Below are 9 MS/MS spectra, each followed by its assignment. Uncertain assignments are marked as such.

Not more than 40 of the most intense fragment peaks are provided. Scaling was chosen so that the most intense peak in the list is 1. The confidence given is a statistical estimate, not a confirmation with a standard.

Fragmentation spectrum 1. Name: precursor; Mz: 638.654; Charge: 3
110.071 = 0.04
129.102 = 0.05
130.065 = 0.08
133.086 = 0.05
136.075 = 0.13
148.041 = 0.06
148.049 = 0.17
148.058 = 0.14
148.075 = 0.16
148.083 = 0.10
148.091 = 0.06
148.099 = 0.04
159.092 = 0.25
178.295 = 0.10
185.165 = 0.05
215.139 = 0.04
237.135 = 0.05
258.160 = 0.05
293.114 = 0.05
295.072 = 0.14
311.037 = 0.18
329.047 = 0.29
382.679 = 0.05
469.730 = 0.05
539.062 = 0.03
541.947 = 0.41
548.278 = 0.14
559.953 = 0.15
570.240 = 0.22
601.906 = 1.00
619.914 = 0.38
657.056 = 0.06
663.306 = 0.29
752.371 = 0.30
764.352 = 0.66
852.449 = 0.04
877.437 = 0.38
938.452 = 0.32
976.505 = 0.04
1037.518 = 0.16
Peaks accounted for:
110.071: immonium H
136.075: immonium Y
159.092: immonium W
215.139: int. IT
237.135: b2
382.679: y7(2+)
469.730: b8(2+)
548.278: y5
663.306: y6
752.371: b7
764.352: y7
877.437: y8
938.452: b8
976.505: y9
1037.518: b9
Ranking: {"HVPGTPYWVITN(deam)TNTGR": 0.90}
Neutral mass: 1912.940 Da; Stretches of unproven order: H1-V2, P3-Y7, T13-R17

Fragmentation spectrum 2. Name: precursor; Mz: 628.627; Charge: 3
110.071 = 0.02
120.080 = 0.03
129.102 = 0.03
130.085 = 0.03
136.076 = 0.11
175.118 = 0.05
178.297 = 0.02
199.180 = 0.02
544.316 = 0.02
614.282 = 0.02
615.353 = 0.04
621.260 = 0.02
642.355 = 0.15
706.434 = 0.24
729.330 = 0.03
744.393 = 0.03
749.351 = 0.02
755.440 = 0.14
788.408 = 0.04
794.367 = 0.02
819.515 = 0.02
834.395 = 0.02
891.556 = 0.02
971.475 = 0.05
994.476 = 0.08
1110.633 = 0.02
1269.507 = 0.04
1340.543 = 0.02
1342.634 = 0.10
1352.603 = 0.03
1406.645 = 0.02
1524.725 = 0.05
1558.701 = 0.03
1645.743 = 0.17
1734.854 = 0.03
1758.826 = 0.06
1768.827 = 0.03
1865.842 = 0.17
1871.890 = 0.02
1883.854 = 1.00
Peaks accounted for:
175.118: y1
544.316: y5
615.353: y6
744.393: y7
834.395: y16(2+)
1269.507: b12
1340.543: b13
1352.603: y13
1768.827: y17
1883.854: precursor
Ranking: {"DTTTIIDGVGEEAAIQGR plus a calcium ion in place of two protons (+37.947 Da), site not determined": 0.40}
Neutral mass: 1882.859 Da

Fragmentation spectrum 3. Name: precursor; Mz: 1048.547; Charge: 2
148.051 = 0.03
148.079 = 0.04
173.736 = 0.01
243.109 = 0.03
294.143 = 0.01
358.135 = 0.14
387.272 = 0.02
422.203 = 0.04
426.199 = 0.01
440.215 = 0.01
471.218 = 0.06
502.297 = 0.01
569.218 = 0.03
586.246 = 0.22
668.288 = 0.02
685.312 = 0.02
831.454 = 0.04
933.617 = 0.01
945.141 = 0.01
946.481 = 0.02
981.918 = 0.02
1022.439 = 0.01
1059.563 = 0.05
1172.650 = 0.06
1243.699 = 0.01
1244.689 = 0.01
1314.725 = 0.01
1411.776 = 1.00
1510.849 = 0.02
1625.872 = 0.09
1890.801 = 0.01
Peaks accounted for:
243.109: b2
358.135: b3
387.272: y3
471.218: b4
502.297: y4
569.218: b5-17
586.246: b5
668.288: b6-17
685.312: b6
831.454: y7
946.481: y8
1059.563: y9
1172.650: y10
1314.725: y12
1411.776: y13
1510.849: y14
1625.872: y15
Ranking: {"(cam)-ANDIDVPAALIDSEIDVLR": 0.65}
Neutral mass: 2095.079 Da

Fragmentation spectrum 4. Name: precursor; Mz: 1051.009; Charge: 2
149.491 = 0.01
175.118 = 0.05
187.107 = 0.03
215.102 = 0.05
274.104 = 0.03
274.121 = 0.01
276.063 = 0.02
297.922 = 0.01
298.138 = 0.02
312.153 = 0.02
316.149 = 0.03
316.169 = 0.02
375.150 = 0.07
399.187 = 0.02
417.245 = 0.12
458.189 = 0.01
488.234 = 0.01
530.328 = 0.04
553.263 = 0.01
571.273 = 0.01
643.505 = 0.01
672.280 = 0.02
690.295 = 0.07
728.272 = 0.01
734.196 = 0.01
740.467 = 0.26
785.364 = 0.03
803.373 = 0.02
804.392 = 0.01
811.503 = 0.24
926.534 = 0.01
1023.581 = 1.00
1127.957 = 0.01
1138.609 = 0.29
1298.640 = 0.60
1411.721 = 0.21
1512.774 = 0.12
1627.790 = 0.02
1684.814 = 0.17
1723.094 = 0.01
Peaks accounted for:
175.118: y1
187.107: a2
215.102: b2
274.104: int. TGD
298.138: b3-18
316.149: b3
375.150: int. TTGD
399.187: b4-18
417.245: y3
530.328: y4
672.280: b7-18
690.295: b7
740.467: y6
785.364: b8-18
803.373: b8
1298.640: y11
1411.721: y12
1512.774: y13
1627.790: y14
1684.814: y15
Ranking: {"DVTTGDTLCDPENPIILER": 0.99}
Neutral mass: 2100.003 Da; Stretches of unproven order: D1-V2, C9-N13, P14-I15, L17-E18

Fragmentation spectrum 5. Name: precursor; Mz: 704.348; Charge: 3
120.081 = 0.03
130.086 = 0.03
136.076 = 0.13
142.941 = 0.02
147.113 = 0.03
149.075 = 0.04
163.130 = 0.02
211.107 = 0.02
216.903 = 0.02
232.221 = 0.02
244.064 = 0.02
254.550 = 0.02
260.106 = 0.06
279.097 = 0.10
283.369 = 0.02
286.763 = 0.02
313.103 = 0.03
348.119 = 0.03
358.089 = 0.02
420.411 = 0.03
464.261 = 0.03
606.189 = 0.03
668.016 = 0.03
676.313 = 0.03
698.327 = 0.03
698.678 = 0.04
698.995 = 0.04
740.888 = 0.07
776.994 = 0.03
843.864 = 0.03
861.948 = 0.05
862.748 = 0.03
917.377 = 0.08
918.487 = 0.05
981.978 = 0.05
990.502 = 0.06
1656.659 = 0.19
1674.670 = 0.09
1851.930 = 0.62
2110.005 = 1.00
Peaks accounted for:
130.086: y1-17
147.113: y1
260.106: b2
698.678: precursor-17(3+)
740.888: y15(2+)
861.948: y17(2+)
918.487: y10
981.978: y19-17(2+)
990.502: y19(2+)
1851.930: y18
Ranking: {"MQEEIAQLEVTGESGAGLVK with a sodium ion in place of a proton (+21.982 Da); the site is not settled": 0.40}
Neutral mass: 2110.022 Da

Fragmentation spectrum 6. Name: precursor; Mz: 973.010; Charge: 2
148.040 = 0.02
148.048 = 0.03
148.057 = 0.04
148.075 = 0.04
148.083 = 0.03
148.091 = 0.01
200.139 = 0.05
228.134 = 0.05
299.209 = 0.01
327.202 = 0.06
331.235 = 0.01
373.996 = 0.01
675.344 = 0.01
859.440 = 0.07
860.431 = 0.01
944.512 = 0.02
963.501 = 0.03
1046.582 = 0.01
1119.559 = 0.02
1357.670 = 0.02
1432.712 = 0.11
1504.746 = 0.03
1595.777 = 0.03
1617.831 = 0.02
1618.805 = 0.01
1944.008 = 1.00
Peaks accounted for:
200.139: a2
228.134: b2
299.209: a3
327.202: b3
331.235: y3
675.344: b11(2+)
963.501: precursor-18(2+)
1119.559: y9
1357.670: y11
1432.712: b12-18
1504.746: y12
1595.777: b13-18
1617.831: y13
1944.008: precursor
Ranking: {"NIVIFTHNHC(cam)LTYIAK with an M+1 precursor": 0.90}
Neutral mass: 1944.005 Da (M+1 peak); Stretches of unproven order: N1-I2, T6-H7, N8-L11, T12-Y13, I14-K16

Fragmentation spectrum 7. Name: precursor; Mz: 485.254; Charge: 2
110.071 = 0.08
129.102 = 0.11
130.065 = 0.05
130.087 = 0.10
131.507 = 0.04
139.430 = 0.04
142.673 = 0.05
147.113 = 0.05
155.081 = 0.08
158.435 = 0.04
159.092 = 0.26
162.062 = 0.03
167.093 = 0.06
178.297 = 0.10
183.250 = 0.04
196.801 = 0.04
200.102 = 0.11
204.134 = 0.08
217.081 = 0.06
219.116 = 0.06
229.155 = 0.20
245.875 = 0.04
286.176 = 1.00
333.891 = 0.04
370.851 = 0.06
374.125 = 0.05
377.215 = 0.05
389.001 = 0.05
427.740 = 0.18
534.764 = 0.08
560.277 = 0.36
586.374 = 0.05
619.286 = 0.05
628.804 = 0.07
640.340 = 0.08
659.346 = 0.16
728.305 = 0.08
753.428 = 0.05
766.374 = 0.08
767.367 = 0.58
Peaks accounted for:
110.071: immonium H
129.102: y1-18
130.087: y1-17
147.113: y1
204.134: y2
217.081: b2
377.215: y6(2+)
427.740: y7(2+)
640.340: y5
753.428: y6
766.374: b6
Ranking: {"DTLH(cam)LEGK": 0.60, "DTLHLE(cam)GK": 0.10}
Same sequence; the site is what is uncertain.
Neutral mass: 968.493 Da

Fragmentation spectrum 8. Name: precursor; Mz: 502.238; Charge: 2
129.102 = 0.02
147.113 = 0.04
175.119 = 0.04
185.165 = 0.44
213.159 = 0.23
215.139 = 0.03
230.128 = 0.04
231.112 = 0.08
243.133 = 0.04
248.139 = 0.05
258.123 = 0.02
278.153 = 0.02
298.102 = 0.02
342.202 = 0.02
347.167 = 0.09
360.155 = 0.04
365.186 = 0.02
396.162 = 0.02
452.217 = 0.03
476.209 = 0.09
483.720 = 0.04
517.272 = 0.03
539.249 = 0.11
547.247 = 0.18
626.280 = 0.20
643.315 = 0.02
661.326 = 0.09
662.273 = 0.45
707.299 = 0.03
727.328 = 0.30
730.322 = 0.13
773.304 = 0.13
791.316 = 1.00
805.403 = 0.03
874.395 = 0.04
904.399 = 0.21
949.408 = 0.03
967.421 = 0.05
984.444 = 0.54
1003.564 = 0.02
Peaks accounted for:
175.119: y1
185.165: a2
213.159: b2
215.139: int. LE-28
243.133: int. LE
342.202: b3
347.167: y3
396.162: y7(2+)
476.209: y4
547.247: y5
662.273: y6
773.304: y7-18
791.316: y7
904.399: y8
Ranking: {"VLEN(deam)AEGDR": 0.99}
Neutral mass: 1002.461 Da; Stretches of unproven order: G7-D8

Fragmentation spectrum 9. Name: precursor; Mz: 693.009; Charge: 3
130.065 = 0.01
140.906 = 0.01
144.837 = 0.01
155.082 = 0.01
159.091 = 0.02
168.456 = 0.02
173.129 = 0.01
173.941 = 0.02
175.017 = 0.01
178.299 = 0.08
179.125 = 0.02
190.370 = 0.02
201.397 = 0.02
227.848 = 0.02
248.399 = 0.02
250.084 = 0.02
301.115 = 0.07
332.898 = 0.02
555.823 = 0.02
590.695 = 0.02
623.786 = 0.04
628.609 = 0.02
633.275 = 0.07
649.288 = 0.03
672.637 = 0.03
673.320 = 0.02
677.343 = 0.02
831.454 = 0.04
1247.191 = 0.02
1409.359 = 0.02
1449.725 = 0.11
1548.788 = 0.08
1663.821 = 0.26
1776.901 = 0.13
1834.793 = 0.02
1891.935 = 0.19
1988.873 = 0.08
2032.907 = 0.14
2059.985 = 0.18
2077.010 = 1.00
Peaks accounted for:
301.115: b3
831.454: y7
1449.725: y13
1548.788: y14
1663.821: y15
1776.901: y16
1891.935: y17
2077.010: precursor
Ranking: {"ANDIDVPAALIDSEIDVLR, carrying a calcium ion in place of two protons (+37.947 Da) at an undetermined site": 0.40}
Neutral mass: 2076.005 Da

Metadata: Enzyme used for proteolysis: trypsin. Analysis was carried out on Orbitrap Fusion Lumos. These are deconvoluted peaks, so an ion of higher charge, the precursor included, can appear at its 1+ m/z.